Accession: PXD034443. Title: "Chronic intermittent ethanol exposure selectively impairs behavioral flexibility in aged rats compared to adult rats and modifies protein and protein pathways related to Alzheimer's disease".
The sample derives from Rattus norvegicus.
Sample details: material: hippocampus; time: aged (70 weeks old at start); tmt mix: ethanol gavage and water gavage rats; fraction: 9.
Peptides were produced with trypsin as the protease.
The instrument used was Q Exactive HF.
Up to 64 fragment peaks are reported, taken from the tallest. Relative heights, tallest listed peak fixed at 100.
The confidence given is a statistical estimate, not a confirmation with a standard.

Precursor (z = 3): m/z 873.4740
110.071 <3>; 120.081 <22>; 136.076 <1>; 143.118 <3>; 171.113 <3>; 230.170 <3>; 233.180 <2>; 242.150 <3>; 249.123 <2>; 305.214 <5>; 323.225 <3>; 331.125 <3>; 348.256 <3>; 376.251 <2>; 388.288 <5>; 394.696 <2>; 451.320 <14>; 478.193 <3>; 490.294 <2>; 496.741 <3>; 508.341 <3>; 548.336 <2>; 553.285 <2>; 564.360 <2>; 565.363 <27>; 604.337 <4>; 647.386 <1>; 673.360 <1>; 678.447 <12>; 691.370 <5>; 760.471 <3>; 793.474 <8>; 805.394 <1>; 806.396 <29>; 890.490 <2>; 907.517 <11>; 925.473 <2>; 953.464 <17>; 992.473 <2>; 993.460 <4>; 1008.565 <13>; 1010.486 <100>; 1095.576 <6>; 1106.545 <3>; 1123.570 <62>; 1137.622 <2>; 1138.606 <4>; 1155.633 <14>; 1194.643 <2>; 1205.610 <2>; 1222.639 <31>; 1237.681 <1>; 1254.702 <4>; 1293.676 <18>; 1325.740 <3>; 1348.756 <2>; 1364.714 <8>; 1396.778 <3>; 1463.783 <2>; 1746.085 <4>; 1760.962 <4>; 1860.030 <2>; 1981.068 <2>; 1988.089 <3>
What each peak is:
ion	m/z
immonium F	120.081
internal-GL-CO	143.118
internal-GL	171.113
internal-VAA	242.150
internal-FT	249.123
cleaved tag	305.214
internal-TND	331.125
a1	348.256
b1	376.251
y1	451.320
internal-FTND	478.193
b2	490.294
y2-NH3	548.336
y2	565.363
b3	604.337
b4-H2O	673.360
y3	678.447
b4	691.370
y4	793.474
b5	806.396
y5-NH3	890.490
y5	907.517
a6	925.473
b6	953.464
b7-H2O	992.473
b7-NH3	993.460
y6	1008.565
b7	1010.486
a8	1095.576
b8-NH3	1106.545
b8	1123.570
y7-H2O	1137.622
y7-NH3	1138.606
y7	1155.633
a9	1194.643
b9-NH3	1205.610
b9	1222.639
y8-NH3	1237.681
y8	1254.702
b10	1293.676
y9	1325.740
b11	1364.714
y10	1396.778
b12	1463.783
Putative peptide: (tmtpro)-ANNSDFGLVAAVFTNDINK(tmtpro) - 99%
Formula: C104[13C]14H186N26[15N]4O36 | Calculated mass: 2617.3997 Da | Precursor mass error: +0.2 ppm | Matched intensity: 90% | Source protein: Retinal dehydrogenase 2 (Aldh1a2, Q63639) | Protein positions: 438-456 | Organism: Rattus norvegicus | Order not shown by the fragments: none